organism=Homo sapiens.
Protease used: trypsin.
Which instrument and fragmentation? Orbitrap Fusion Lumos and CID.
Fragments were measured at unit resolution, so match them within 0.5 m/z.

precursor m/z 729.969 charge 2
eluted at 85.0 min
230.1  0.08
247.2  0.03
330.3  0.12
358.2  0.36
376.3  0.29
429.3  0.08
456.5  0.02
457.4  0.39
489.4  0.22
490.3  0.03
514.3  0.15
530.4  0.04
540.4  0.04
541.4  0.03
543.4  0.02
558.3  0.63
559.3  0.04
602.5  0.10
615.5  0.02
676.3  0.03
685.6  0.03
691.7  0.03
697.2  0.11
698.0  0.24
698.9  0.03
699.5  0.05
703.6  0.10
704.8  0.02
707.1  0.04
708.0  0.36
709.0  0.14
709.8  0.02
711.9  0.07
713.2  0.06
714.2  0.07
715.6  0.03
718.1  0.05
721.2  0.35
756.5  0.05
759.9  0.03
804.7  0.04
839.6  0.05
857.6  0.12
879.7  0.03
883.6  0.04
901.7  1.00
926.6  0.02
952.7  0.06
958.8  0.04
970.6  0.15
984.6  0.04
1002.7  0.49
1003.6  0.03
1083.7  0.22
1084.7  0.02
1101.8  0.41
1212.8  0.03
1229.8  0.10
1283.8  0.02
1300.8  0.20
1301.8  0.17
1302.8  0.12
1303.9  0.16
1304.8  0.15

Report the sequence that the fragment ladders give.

The neutral mass calculated from the precursor m/z 729.969 and charge 2+ is 1457.923 Da.

y series | from C-terminus | start H2O + H+ (19.018):
y1 376.3: +357.3 = K(+229.16)
y2 489.4: +113.1 = L/I
y3 602.5: +113.1 = L/I
y4 703.6: +101.1 = T
y5 804.7: +101.1 = T
y6 901.7: +97.0 = P
y7 1002.7: +101.0 = T
y8 1101.8: +99.1 = V
The last y ion falls 357.1 short of MH+, which corresponds to Q with the terminal +229.16

Here is the b series, read from the N-terminus and starting from a proton (1.007):
b1 358.2: +357.2 = Q with the terminal +229.16
b2 457.4: +99.2 = V
b3 558.3: +100.9 = T
b5 756.5: +198.2 = possibly P + T, or V + V (order not shown)
b6 857.6: +101.1 = T
b7 970.6: +113.0 = L/I
b8 1083.7: +113.1 = L/I
The last b ion falls 357.2 short of MH+ minus water, which corresponds to K(+229.16)

We match the spectrum to (+229.16)-QVTPTTIIK(+229.16), calculated mass 1457.922 Da. Telling L from I takes more than these masses.

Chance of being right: 0.99
Peak assignments: 330.3 = a1, 358.2 = b1, 376.3 = y1, 429.3 = a2, 457.4 = b2, 489.4 = y2, 490.3 = y2 M+1, 530.4 = a3, 540.4 = b3-H2O, 558.3 = b3, 559.3 = b3 M+1, 602.5 = y3, 685.6 = y4-H2O, 703.6 = y4, 721.2 = precursor-H2O 2+, 756.5 = b5, 804.7 = y5, 839.6 = b6-H2O, 857.6 = b6, 883.6 = y6-H2O, 901.7 = y6, 952.7 = b7-H2O, 970.6 = b7, 984.6 = y7-H2O, 1002.7 = y7, 1003.6 = y7 M+1, 1083.7 = b8, 1101.8 = y8